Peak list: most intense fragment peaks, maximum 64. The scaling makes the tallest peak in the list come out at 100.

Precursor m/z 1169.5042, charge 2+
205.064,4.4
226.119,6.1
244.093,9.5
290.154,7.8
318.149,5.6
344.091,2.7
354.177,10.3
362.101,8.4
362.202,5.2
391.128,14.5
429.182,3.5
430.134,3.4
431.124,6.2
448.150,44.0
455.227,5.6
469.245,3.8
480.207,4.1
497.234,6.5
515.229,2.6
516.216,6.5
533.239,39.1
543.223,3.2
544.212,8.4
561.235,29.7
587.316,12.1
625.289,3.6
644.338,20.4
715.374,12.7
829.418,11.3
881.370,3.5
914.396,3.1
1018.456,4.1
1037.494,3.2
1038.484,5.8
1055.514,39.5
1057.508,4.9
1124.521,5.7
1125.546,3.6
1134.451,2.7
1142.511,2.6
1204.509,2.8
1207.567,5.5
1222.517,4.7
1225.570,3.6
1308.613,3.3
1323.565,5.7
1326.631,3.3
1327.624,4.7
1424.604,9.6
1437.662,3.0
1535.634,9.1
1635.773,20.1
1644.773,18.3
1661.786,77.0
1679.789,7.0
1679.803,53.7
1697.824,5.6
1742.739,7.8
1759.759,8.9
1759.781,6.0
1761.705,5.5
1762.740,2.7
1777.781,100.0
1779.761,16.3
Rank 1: NEM(ox)GIPQQTTS(ph)PENAGPQNTK
Certainty: confident
Modifications: oxidation on M3 and phosphorylation on S11
Molecular formula: C91H149N28O40PS
Calculated mass: 2336.9944 Da
Matched intensity: 67%
Bond coverage: 13 of 20
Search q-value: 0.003
Observed mass: 2336.994 Da
Stretches of unproven order: N1-E2, P6-Q8, P12-E13, P17-Q18, N19-K21
Marked peaks: internal M(ox)G 205.064, internal PQ 226.119, b2 244.093, internal M(ox)GI 318.149, internal PQQ 354.177, y3 362.202, b3 391.128, b4-17 431.124, b4 448.150, internal PQQT 455.227, b5-64 497.234, a5 533.239, b5-18 543.223, b5-17 544.212, b5 561.235, y5 587.316, y6 644.338, y7 715.374, y8 829.418, b8 914.396, y10-18 1037.494, y10-17 1038.484, y10 1055.514, y11-18 1204.509, y11 1222.517, y12 1323.565, y13-98 1326.631, y13-98 isotope 1327.624, y13 1424.604, y14-17 1535.634, y16-98 1679.803, y16-18 1759.759, y16 1777.781

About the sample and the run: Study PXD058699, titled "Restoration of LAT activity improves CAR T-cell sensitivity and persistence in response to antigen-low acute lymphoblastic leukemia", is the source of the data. The biological source of the sample is Homo sapiens. Cleaved with trypsin. Tandem mass spectra were obtained on Q Exactive HF-X. The software merged each recognised isotope cluster into one peak at charge 1.